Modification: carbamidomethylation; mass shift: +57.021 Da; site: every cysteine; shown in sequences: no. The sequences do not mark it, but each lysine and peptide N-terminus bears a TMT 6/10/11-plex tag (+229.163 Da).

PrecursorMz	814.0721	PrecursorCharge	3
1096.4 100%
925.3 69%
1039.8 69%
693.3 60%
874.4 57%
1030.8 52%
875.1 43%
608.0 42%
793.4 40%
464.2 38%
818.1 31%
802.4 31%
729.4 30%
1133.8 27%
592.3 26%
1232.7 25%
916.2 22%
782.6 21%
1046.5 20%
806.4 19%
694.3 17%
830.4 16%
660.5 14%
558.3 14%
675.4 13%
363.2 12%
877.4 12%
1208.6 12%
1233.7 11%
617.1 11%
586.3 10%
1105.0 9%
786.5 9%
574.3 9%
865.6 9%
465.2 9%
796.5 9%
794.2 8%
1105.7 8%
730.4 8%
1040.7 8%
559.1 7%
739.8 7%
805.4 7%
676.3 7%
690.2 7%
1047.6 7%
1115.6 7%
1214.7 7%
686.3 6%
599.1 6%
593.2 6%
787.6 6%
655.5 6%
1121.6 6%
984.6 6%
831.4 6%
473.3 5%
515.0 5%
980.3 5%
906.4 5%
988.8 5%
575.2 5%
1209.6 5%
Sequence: LSEAVTSESVSDEAITQTMGR, 99%
Formula: C97[13C]4H171N26[15N]O40S; Explained intensity: 64%; From protein: Threonine synthase-like 2 (Thnsl2, Q5M7T9); Location: 360-380; Protein's organism: Rattus norvegicus; Precursor neutral mass: 2439.194 Da; Residues whose order the peaks leave open: L1-A4, S7-E8, S9-V10, D12-E13
Peaks accounted for:
mz,ion
925.3,b16++
1039.8,b18++
693.3,y6
874.4,b15++
608.0,b10-H2O++
464.2,y4
818.1,b14++
729.4,b5
1133.8,b20++
592.3,y5
1232.7,b10
916.2,b16-H2O++
782.6,b13++
1046.5,b8
806.4,y7
694.3,y6 isotope
830.4,b6
660.5,b11++
675.4,y6-H2O
363.2,y3
877.4,y8
1208.6,y11
1233.7,b10 isotope
617.1,b10++
1105.0,b19++
574.3,y5-H2O
865.6,b15-H2O++
465.2,y4 isotope
730.4,b5 isotope
1047.6,b8 isotope
1115.6,b9-H2O
1214.7,b10-H2O
593.2,y5 isotope
1121.6,y10
831.4,b6 isotope
906.4,y17++
1209.6,y11 isotope

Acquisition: The sample was taken from Rattus norvegicus. Recorded for this sample: strain: Han Wistar (RjHan:WI); time: 12 weeks on diet; diet: CDAA and CSAA animals mixed in one TMT plex. The protease used was trypsin. The spectra come from Orbitrap Fusion Lumos, and fragmentation was by CID. Fragments were measured at unit resolution, so match them within 0.5 m/z.